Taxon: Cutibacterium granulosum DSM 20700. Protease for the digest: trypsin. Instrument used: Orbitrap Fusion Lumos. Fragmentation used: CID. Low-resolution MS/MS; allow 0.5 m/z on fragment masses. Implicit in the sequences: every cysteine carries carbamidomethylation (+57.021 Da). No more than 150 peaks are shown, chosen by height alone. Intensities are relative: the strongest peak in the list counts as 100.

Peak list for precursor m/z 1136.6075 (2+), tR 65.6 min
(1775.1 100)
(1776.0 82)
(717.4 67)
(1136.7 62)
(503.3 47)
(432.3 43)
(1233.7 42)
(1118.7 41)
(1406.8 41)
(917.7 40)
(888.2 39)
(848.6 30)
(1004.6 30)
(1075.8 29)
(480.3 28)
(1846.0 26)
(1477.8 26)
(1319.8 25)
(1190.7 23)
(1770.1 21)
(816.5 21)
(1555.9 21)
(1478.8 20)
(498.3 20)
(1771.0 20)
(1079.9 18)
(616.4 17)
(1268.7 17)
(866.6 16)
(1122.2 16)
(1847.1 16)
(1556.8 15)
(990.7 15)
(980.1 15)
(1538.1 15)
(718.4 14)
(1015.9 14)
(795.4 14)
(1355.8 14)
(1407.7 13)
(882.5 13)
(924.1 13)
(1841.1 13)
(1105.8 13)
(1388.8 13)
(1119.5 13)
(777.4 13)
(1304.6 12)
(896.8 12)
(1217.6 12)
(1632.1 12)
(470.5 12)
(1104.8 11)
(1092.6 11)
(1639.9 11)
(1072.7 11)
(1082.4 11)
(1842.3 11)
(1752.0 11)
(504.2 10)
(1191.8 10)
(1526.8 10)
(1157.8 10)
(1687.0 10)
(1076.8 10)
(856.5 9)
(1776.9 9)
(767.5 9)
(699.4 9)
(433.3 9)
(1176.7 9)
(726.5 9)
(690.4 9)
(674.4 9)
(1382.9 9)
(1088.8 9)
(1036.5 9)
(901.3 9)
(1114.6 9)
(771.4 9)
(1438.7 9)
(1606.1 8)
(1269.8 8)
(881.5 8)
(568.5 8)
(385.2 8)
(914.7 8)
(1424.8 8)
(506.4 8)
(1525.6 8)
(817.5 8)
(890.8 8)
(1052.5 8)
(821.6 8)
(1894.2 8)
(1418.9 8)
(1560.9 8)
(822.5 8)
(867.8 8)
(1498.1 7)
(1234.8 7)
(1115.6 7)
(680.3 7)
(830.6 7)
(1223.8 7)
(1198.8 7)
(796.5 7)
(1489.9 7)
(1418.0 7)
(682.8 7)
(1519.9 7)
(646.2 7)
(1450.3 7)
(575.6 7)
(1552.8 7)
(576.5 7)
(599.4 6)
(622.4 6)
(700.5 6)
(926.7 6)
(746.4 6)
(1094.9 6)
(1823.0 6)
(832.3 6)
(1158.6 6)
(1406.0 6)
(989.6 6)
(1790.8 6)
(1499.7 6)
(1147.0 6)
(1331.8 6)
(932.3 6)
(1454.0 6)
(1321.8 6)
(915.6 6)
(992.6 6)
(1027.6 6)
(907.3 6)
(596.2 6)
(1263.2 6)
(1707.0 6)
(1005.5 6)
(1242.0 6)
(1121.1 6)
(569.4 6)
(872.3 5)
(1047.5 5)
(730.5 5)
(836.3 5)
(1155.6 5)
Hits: {"TVLLAPSLASEDASTVTLAAADR": "99%"}
Modifications: none
Formula: C97H166N26O36
Calculated mass: 2271.1958 Da
Cleavages seen: 15 of 22
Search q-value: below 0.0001
Neutral mass: 2271.200 Da
Order not shown by the fragments: T1-L3, P6-L8, A20-R23
Assignments:
mz,ion
432.3,y4
433.3,y4 isotope
470.5,a5
480.3,b5-H2O
498.3,b5
503.3,y5
504.2,y5 isotope
599.4,y6-NH3
616.4,y6
717.4,y7
718.4,y7 isotope
767.5,a8
816.5,y8
817.5,y8 isotope
848.6,b9-H2O
866.6,b9
888.2,y18++
917.7,y9
980.1,y20++
1004.6,y10
1005.5,y10 isotope
1075.8,y11
1076.8,y11 isotope
1190.7,y12
1191.8,y12 isotope
1268.7,b13
1269.8,b13 isotope
1319.8,y13
1355.8,b14
1388.8,y14-H2O
1406.8,y14
1407.7,y14 isotope
1477.8,y15
1478.8,y15 isotope
1555.9,b16
1556.8,b16 isotope
1752.0,b18-H2O
1770.1,b18
1771.0,b18 isotope
1775.1,y18
1776.0,y18 isotope
1823.0,b19-H2O
1841.1,b19
1842.3,b19 isotope
1846.0,y19
1847.1,y19 isotope
1894.2,b20-H2O